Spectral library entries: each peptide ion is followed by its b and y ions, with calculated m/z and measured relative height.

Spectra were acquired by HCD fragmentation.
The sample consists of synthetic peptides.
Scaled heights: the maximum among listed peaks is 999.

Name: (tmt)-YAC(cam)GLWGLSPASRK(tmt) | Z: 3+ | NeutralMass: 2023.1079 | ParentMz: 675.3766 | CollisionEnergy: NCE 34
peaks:
376.276 <666> [y1],
393.234 <777> [b1],
394.253 <444> [y5++],
437.769 <222> [y6++],
464.271 <333> [b2],
494.311 <111> [y7++],
522.822 <222> [y8++],
615.861 <444> [y9++],
624.301 <222> [b3],
681.323 <555> [b4],
700.914 <333> [y11++],
780.930 <444> [y12++],
787.499 <444> [y5],
794.407 <999> [b5],
816.448 <888> [y13++],
824.927 <111> [b13++],
874.531 <333> [y6],
980.486 <111> [b6],
1037.508 <444> [b7],
1044.636 <222> [y8],
1150.592 <111> [b8],
1230.716 <111> [y9],
1237.624 <111> [b9]

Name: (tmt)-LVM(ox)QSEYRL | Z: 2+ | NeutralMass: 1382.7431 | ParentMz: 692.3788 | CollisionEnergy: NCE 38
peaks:
288.203 <54> [y2],
343.254 <890> [b1],
442.323 <581> [b2],
451.266 <999> [y3],
580.309 <91> [y4],
589.358 <91> [b3],
626.831 <109> [b8++],
667.341 <109> [y5],
717.417 <73> [b4],
795.400 <127> [y6],
804.449 <73> [b5],
933.491 <200> [b6],
942.435 <36> [y7],
1041.503 <54> [y8],
1096.555 <36> [b7]

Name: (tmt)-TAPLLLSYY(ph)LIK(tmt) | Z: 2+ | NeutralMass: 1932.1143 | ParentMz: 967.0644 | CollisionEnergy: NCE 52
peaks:
331.218 <999> [b1],
376.276 <330> [y1],
402.255 <719> [b2],
489.360 <100> [y2],
499.308 <140> [b3],
602.444 <40> [y3],
612.392 <330> [b4],
725.476 <140> [b5],
838.560 <30> [b6],
925.592 <20> [b7]

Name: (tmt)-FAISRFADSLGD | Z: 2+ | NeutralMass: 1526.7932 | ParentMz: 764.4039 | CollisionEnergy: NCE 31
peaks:
134.045 <10> [y1],
377.239 <80> [b1],
448.276 <80> [b2],
511.803 <50> [b7++],
561.360 <50> [b3],
569.316 <999> [b8++],
612.832 <150> [b9++],
648.392 <30> [b4],
669.374 <190> [b10++],
697.885 <210> [b11++],
804.493 <20> [b5],
967.448 <50> [y9],
1022.598 <20> [b7],
1080.532 <30> [y10],
1137.625 <20> [b8],
1151.569 <80> [y11],
1224.657 <20> [b9]

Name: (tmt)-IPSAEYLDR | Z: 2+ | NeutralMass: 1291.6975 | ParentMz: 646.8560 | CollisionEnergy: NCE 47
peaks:
175.119 <999> [y1],
290.146 <90> [y2],
343.254 <440> [b1],
403.230 <50> [y3],
440.307 <10> [b2],
527.339 <50> [b3],
566.293 <140> [y4],
598.376 <80> [b4],
695.336 <20> [y5],
727.419 <110> [b5],
766.373 <20> [y6],
853.405 <50> [y7],
890.482 <10> [b6],
950.458 <140> [y8]

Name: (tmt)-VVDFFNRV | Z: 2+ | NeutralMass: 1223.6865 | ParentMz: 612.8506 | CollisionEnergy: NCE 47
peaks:
268.153 <30> [y4++],
274.187 <60> [y2],
329.239 <390> [b1],
388.230 <40> [y3],
428.307 <150> [b2],
535.299 <40> [y4],
543.334 <999> [b3],
682.367 <190> [y5],
690.402 <200> [b4],
797.394 <80> [y6],
837.471 <30> [b5],
896.462 <40> [y7]

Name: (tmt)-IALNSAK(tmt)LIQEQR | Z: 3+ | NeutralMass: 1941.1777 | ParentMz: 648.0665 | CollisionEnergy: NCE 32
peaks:
175.119 <340> [y1],
303.178 <999> [y2],
343.254 <330> [b1],
414.291 <170> [b2],
432.220 <50> [y3],
527.375 <120> [b3],
560.279 <100> [y4],
572.356 <70> [y7++],
578.876 <450> [b7++],
607.875 <70> [y8++],
635.418 <529> [b8++],
641.418 <100> [b4],
651.391 <90> [y9++],
673.363 <100> [y5],
691.960 <519> [b9++],
708.412 <140> [y10++],
728.450 <50> [b5],
755.990 <360> [b10++],
764.954 <160> [y11++],
786.447 <100> [y6],
799.488 <40> [b6],
800.473 <619> [y12++],
820.511 <999> [b11++],
884.540 <290> [b12++],
1143.705 <20> [y7],
1415.817 <10> [y10]

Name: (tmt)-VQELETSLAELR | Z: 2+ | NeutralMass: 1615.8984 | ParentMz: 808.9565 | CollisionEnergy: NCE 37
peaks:
175.119 <719> [y1],
288.203 <999> [y2],
329.239 <649> [b1],
417.246 <50> [y3],
457.297 <300> [b2],
488.283 <70> [y4],
586.340 <450> [b3],
601.367 <60> [y5],
688.399 <100> [y6],
699.424 <300> [b4],
789.446 <290> [y7],
828.466 <360> [b5],
918.489 <150> [y8],
929.514 <170> [b6],
1016.546 <260> [b7],
1031.573 <260> [y9],
1129.630 <110> [b8],
1160.616 <180> [y10],
1200.667 <170> [b9],
1288.674 <390> [y11],
1329.710 <220> [b10],
1442.794 <130> [b11]

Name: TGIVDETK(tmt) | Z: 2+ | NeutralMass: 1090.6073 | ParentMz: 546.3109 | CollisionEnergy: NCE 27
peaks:
159.076 <60> [b2],
272.160 <729> [b3],
361.200 <10> [y4++],
371.229 <210> [b4],
376.276 <280> [y1],
410.734 <120> [y5++],
467.276 <70> [y6++],
477.323 <460> [y2],
486.256 <110> [b5],
495.787 <10> [y7++],
606.366 <350> [y3],
615.298 <60> [b6],
716.346 <30> [b7],
721.393 <999> [y4],
820.461 <579> [y5]